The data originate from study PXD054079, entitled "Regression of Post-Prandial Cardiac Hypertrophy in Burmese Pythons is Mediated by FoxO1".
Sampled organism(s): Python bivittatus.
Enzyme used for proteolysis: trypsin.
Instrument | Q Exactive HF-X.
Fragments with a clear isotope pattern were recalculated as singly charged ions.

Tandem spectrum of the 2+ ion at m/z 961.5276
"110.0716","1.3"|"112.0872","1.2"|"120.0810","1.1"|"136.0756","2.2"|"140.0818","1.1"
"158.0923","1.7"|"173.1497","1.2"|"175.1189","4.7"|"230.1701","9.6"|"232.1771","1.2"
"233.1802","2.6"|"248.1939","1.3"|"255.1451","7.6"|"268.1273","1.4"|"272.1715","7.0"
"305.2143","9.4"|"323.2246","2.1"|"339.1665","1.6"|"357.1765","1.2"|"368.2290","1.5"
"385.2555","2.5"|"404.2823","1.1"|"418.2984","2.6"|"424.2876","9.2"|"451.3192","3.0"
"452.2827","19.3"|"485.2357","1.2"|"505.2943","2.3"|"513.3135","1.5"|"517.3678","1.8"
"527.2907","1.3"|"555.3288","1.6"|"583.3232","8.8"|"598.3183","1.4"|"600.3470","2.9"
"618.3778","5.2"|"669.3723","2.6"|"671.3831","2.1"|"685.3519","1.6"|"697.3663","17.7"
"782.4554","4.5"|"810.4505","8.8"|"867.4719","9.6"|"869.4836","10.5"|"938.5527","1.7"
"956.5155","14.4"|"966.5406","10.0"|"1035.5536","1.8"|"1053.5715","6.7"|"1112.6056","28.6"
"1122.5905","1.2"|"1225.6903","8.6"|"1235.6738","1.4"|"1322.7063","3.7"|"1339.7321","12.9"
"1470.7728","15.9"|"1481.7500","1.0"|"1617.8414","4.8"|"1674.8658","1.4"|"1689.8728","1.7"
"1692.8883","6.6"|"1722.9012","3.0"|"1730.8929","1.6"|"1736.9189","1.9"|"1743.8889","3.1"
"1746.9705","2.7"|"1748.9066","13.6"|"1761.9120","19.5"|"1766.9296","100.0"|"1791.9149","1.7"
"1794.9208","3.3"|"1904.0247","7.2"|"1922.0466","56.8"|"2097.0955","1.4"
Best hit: (+304.21)-FMNIGVSPTASQLPR [very strong, 99%]
Molecular formula: C79[13C]7H141N21[15N]2O24S | Calculated mass: 1921.0416 Da | Error: -0.5 ppm | Explained intensity: 57% | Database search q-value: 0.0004 | From protein: Serine protease 23 (PRSS23, A0A9F3QUH7) | Position in protein: 249-263 | Observed mass: 1921.041 Da
Peak labels: y(1) = 175.1189 | y(2) = 272.1715 | y(3) = 385.2555 | y(4) = 513.3135 | y(5) = 600.3470 | y(6) = 671.3831 | y(8) = 869.4836 | y(9) = 956.5155 | y(11) = 1112.6056 | y(12) = 1225.6903 | y(13) = 1339.7321 | y(14) = 1470.7728 | b(1) = 452.2827 | b(2) = 583.3232 | b(3) = 697.3663 | b(4) = 810.4505 | b(5) = 867.4719 | b(6) = 966.5406 | b(7) = 1053.5715 | b(10) = 1322.7063 | y(1)-NH3 = 158.0923 | y(2)-NH3 = 255.1451 | y(3)-NH3 = 368.2290 | b(7)-H2O = 1035.5536 | a(1) = 424.2876 | a(2) = 555.3288 | a(3) = 669.3723 | a(4) = 782.4554 | precursor = 1922.0466 | internal-SPTA = 357.1765 | internal-PTASQ = 485.2357 | internal-PTASQL = 598.3183 | Imm-R-NH3 = 112.0872 | Imm-F = 120.0810 | cleaved tag = 305.2143